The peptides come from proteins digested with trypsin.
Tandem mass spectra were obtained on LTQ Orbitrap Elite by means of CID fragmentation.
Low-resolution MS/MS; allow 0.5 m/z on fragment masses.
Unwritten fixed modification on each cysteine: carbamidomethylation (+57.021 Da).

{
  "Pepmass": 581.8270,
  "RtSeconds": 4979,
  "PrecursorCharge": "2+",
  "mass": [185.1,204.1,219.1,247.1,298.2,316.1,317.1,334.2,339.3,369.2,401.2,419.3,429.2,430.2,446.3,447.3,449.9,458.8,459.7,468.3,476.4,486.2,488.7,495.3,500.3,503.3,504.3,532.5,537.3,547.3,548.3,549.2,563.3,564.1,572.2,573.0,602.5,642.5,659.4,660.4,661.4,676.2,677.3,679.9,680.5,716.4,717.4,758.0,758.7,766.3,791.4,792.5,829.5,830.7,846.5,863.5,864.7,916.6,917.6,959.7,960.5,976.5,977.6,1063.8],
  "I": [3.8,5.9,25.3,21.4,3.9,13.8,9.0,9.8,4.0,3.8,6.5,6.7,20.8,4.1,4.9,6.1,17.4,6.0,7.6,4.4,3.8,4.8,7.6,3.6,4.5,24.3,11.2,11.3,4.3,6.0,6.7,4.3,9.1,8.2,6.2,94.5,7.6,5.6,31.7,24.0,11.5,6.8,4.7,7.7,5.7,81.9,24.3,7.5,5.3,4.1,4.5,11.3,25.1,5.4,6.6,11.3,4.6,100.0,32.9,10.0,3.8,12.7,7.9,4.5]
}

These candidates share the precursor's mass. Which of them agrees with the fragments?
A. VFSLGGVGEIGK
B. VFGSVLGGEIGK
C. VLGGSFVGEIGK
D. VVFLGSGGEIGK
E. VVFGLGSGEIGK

A, i.e. VFSLGGVGEIGK.

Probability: 99%
Fragment matches:
204.1	y2
446.3	y4
503.3	y5
602.5	y6
659.4	y7
716.4	y8
829.5	y9
916.6	y10
458.8	y10^2
532.5	y11^2
247.1	b2
334.2	b3
447.3	b4
504.3	b5
660.4	b7
846.5	b9
449.9	y10-18^2
316.1	b3-18
219.1	a2
419.3	a4
476.4	a5
429.2	y4-17 or b4-18
573.0	precursor-18^2
661.4	b7 iso1
830.7	y9 iso1
917.6	y10 iso1